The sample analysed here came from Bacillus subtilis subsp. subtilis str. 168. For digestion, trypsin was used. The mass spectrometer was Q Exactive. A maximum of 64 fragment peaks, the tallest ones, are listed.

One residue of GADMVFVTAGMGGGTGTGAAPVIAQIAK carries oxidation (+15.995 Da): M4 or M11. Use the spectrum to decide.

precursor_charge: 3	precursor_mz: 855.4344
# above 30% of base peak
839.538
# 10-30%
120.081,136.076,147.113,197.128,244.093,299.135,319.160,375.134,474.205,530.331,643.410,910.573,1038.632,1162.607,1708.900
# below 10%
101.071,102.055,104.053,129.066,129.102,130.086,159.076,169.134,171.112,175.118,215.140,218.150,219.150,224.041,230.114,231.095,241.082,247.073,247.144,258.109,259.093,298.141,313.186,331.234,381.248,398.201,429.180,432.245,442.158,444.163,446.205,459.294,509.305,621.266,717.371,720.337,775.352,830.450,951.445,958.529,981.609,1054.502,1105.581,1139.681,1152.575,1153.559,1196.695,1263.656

Evidence: b4 at 375.134, b5 at 474.205 and b6 at 621.266. Fits M11. Does not fit M4. M11 is the site: GADMVFVTAGM[Oxidation]GGGTGTGAAPVIAQIAK.

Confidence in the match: 99%
What each peak is: {"y8": 839.54, "y9": 910.57, "b3": 244.09, "y11": 1038.63, "b5": 474.21, "y5": 530.33, "b4": 375.13, "F immonium": 120.08, "y1": 147.11, "int(PV)": 197.13, "y6": 643.41, "y1-H2O": 129.10, "b2": 129.07, "b6": 621.27, "y2": 218.15, "M immonium": 104.05, "a5": 446.21, "y3": 331.23, "b7": 720.34, "y12": 1139.68, "int(PV-CO)": 169.13, "y13": 1196.70, "y4": 459.29, "int(VF)": 247.14, "int(VF-CO)": 219.15, "int(TAG)": 230.11, "int(DM)": 247.07, "y1-NH3": 130.09, "int(GT)": 159.08, "int(APVI)": 381.25, "y10": 981.61, "int(IAQ)": 313.19, "a2": 101.07}